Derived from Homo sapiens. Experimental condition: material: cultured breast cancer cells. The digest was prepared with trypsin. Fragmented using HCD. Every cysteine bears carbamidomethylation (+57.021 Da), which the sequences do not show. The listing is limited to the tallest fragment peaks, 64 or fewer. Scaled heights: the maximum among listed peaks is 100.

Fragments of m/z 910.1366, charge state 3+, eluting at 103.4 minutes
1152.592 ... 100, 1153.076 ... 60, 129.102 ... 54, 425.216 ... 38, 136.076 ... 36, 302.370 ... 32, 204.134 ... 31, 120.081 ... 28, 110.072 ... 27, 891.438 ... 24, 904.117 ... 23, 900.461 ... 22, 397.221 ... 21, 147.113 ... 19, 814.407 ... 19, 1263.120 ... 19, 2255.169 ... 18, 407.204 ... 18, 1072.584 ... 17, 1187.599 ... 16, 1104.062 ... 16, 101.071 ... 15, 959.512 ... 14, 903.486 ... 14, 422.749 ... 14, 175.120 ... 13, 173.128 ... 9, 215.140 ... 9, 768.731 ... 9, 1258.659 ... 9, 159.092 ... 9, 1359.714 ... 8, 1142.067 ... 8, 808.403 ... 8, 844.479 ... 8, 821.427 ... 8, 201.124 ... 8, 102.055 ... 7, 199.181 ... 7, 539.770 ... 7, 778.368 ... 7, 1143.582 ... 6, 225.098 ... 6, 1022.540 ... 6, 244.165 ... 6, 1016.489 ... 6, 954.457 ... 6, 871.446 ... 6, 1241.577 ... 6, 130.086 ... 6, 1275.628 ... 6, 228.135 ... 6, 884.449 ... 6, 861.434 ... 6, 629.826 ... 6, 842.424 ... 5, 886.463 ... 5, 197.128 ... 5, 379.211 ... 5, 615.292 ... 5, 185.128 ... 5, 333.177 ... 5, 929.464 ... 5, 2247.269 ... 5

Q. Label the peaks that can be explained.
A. 147.113 y1, 204.134 y2, 333.177 y3, 844.479 y7, 422.749 y7²⁺, 959.512 y8, 1072.584 y9, 1258.659 y10, 1359.714 y11, 1104.062 y17²⁺, 1152.592 y18²⁺, 201.124 b2, 425.216 b4, 821.427 b7, 539.770 b9²⁺, 1241.577 b10, 1142.067 b18²⁺, 1263.120 b20²⁺, 129.102 y1-H2O, 130.086 y1-NH3, 1143.582 y18-H2O²⁺, 407.204 b4-H2O, 173.128 a2, 397.221 a4, 904.117 precursor-H2O³⁺, 225.098 internal-SH, 101.071 imm(Q), 102.055 imm(E), 110.072 imm(H), 136.076 imm(Y), 159.092 imm(W)

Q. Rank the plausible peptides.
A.
1) SLSHPWLQEYQTWLDLRELEGK (probable, 90%)

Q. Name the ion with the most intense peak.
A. m/z 1152.592 is assigned as y18²⁺, that is, the last 18 residues (PWLQEYQTWLDLRELEGK), charge 2+.

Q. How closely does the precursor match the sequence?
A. Referenced to the computed m/z of 910.1292, the error is +8.2 ppm.

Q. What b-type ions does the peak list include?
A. b2, b4, b7, b9, b10, b18 and b20.

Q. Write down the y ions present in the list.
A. y1, y2, y3, y7, y8, y9, y10, y11, y17 and y18.